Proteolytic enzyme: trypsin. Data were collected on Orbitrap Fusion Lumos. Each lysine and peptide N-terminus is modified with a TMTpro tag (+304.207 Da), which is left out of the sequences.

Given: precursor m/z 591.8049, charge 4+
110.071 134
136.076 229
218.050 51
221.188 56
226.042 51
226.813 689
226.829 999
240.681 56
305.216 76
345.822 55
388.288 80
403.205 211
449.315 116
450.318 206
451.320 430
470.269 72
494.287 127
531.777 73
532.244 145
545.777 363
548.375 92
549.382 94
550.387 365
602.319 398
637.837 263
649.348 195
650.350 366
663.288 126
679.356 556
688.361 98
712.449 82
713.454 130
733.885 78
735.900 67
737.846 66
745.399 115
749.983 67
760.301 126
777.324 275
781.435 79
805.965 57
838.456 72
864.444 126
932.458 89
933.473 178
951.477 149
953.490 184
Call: LTFDGDHLATIVNMENNR
Conf.: near certain
PTMs: only the fixed ones
Monoisotopic mass: 2363.1864 Da
Explained intensity: 36%
Interpreted peaks:
mz,ion
403.205,y(3)+
532.244,y(4)+
663.288,y(5)+
777.324,y(6)+
781.435,b(4)+
838.456,b(5)+
953.490,b(6)+
545.777,b(7)++
602.319,b(8)++
637.837,b(9)++
688.361,b(10)++
760.301,y(6)-NH3+
679.356,b(10)-H2O++
735.900,b(11)-H2O++
110.071,imm(H)
305.216,cleaved tag